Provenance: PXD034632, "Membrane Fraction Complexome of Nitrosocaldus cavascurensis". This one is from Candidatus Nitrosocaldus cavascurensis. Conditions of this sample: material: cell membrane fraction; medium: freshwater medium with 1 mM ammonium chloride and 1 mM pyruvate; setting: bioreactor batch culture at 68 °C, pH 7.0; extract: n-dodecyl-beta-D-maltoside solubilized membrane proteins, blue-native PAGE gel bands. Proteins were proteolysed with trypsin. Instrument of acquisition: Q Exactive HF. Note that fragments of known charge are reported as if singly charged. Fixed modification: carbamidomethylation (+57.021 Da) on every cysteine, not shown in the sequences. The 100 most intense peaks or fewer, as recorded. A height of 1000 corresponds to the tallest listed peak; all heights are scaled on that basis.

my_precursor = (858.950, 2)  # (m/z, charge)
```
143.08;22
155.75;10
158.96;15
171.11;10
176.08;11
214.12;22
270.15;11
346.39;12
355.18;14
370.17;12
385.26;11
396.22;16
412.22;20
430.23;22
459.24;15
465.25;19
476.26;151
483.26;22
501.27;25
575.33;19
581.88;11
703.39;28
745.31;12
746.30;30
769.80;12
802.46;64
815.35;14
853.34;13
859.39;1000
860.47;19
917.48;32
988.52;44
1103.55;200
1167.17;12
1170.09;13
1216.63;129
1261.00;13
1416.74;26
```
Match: AAASSLIDADVQVPGFR, probability 99%
Modified residues: none
Calculated monoisotopic mass: 1715.8842 Da
Protein: Protein translocase subunit SecY (secY, A0A2K5AP63)
Position in protein: 381-397
Stretches of unproven order: S5-L6, P14-R17
Explained peaks: y(4) (476.26); y(5) (575.33); y(6) (703.39); y(7) (802.46); y(8) (917.48); y(9) (988.52); y(10) (1103.55); y(11) (1216.63); y(13) (1416.74); b(2) (143.08); b(3) (214.12); b(6) (501.27); y(4)-NH3 (459.24); b(5)-H2O (370.17); b(6)-H2O (483.26)